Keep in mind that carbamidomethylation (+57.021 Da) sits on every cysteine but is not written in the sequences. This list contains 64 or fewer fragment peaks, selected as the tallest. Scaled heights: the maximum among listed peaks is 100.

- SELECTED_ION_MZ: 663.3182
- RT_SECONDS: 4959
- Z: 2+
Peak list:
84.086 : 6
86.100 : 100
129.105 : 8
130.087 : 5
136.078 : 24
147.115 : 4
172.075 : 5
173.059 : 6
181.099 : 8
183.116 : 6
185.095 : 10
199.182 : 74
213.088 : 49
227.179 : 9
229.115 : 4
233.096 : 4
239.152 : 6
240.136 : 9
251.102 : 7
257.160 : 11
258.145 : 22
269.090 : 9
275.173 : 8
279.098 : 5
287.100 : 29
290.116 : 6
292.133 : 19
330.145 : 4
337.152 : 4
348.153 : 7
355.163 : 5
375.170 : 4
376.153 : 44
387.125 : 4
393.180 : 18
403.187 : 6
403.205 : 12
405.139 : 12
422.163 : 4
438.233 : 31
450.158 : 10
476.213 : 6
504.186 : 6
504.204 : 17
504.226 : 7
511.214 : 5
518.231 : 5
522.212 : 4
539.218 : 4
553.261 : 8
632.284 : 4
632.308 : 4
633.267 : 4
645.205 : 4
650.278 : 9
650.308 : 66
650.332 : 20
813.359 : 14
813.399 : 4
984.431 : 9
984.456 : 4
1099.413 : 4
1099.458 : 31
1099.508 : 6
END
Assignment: LIDGNYPDYQK
Chance of being right: 99%
Not ruled out: none
Monoisotopic mass: 1324.6299 Da
Mass error: -6.1 ppm
Matched intensity: 47%
Bond coverage: 7 of 10
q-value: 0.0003
Protein match: Beta sliding clamp (dnaN, O25242)
Measured neutral mass: 1324.622 Da
Identified fragments:
  199.182 a2
  650.308 y5
  376.153 internal-YPD
  438.233 y3
  1099.458 y9
  287.100 internal-DGN
  136.078 imm Y
  258.145 y2-NH3
  504.204 internal-PDYQ
  257.160 y2-H2O
  450.158 internal-DGNY
  227.179 b2
  984.431 y8
  275.173 y2
  553.261 y4
  130.087 y1-NH3
  632.308 y5-H2O
  147.115 y1

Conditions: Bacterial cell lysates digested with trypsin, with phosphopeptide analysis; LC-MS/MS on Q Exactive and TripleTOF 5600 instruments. The sample: organism: Helicobacter pylori. Proteolysis: trypsin.